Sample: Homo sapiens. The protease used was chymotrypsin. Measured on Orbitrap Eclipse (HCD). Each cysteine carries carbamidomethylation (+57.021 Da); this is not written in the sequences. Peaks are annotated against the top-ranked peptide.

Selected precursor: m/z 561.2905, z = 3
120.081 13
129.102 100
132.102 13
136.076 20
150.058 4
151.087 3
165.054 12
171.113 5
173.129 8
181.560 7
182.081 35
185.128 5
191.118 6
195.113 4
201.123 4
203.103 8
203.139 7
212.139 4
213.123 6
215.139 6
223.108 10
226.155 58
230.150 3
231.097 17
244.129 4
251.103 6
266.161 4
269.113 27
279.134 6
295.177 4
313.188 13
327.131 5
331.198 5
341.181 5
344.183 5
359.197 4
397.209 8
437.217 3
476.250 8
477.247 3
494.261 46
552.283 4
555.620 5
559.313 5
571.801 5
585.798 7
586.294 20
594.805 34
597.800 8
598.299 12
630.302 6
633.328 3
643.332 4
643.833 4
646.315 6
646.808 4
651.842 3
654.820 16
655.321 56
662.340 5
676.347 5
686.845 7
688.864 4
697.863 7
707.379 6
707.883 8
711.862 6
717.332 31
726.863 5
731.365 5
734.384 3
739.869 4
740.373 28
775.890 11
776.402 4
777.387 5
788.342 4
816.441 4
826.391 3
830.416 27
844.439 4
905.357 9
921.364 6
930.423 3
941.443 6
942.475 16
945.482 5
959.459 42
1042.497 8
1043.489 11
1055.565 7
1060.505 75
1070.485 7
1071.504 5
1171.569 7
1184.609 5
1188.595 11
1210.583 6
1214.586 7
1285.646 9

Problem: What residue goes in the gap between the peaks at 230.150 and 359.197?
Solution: The interval measures 129.047 and matches glutamate (E), residue mass 129.043.

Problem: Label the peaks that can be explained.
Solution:
| m/z | ion |
|---|---|
| 120.081 | F immonium |
| 136.076 | Y immonium |
| 182.081 | y1 |
| 212.139 | b2-H2O |
| 213.123 | b2-NH3 |
| 230.150 | b2 |
| 251.103 | y2-H2O |
| 269.113 | y2 |
| 295.177 | int(PKS-H2O) |
| 313.188 | int(PKS) |
| 327.131 | int(PND) |
| 331.198 | a3 |
| 341.181 | b3-H2O |
| 344.183 | int(TEI) |
| 359.197 | b3 |
| 397.209 | y3 |
| 476.250 | y4-H2O |
| 494.261 | y4 |
| 552.283 | int(PNDPK) |
| 555.620 | prec-NH3(3+) |
| 559.313 | b5 |
| 585.798 | b10-H2O(2+) |
| 586.294 | b10-NH3(2+) |
| 594.805 | b10(2+) |
| 643.332 | b11(2+) |
| 643.833 | b11(2+) isotope |
| 662.340 | y11(2+) |
| 707.379 | b12(2+) |
| 707.883 | b12(2+) isotope |
| 726.863 | y12(2+) |
| 777.387 | y13(2+) |
| 959.459 | y8-NH3 |
| 1055.565 | b9-H2O |
| 1171.569 | b10-NH3 |
| 1188.595 | b10 |
| 1210.583 | y10 |
| 1285.646 | b11 |

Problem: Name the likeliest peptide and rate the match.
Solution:
- KTEISFRPNDPKSY, probability 99%

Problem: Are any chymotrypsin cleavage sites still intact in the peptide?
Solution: No cut occurred after F6, so the count is 1.

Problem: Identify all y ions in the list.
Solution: y1, y2, y3, y4, y10, y11, y12 and y13.

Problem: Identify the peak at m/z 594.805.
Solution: m/z 594.805 is b10(2+): the first 10 residues (KTEISFRPND), charge 2+.

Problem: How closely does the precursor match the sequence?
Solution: Error in ppm: +1.5 (calculated m/z 561.2897).